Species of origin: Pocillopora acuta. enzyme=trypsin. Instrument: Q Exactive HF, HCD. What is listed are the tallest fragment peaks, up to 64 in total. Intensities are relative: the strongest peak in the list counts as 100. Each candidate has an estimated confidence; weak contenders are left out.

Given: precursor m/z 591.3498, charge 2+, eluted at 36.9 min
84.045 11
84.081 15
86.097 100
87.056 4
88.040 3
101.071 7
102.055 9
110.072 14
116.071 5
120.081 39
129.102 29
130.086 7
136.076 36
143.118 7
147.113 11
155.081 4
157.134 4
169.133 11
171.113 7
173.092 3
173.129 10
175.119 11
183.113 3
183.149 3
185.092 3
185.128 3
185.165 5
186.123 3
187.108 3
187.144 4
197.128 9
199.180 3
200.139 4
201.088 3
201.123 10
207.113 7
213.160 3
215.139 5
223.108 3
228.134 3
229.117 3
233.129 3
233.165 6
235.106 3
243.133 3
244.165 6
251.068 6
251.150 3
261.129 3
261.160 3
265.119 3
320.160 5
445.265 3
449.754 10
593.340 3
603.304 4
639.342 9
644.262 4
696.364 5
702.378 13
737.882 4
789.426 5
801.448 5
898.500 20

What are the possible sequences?
GLLPVVEEGIR (firm, 99%)

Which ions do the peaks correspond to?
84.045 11 immonium E-H2O
84.081 15 ?
86.097 100 immonium L/I
87.056 4 ?
88.040 3 ?
101.071 7 ?
102.055 9 immonium E
110.072 14 ?
116.071 5 ?
120.081 39 ?
129.102 29 ?
130.086 7 ?
136.076 36 ?
143.118 7 a2
147.113 11 ?
155.081 4 ?
157.134 4 ?
169.133 11 ?
171.113 7 b2
173.092 3 ?
173.129 10 ?
175.119 11 y1
183.113 3 ?
183.149 3 ?
185.092 3 ?
185.128 3 ?
185.165 5 ?
186.123 3 ?
187.108 3 ?
187.144 4 ?
197.128 9 ?
199.180 3 ?
200.139 4 ?
201.088 3 ?
201.123 10 ?
207.113 7 ?
213.160 3 ?
215.139 5 ?
223.108 3 ?
228.134 3 ?
229.117 3 ?
233.129 3 ?
233.165 6 ?
235.106 3 ?
243.133 3 ?
244.165 6 ?
251.068 6 ?
251.150 3 ?
261.129 3 ?
261.160 3 ?
265.119 3 ?
320.160 5 ?
445.265 3 ?
449.754 10 y8++
593.340 3 ?
603.304 4 ?
639.342 9 ?
644.262 4 ?
696.364 5 ?
702.378 13 y6
737.882 4 ?
789.426 5 ?
801.448 5 y7
898.500 20 y8

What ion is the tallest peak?
Ion immonium L/I is the peak at m/z 86.097: the immonium ion of leucine or isoleucine.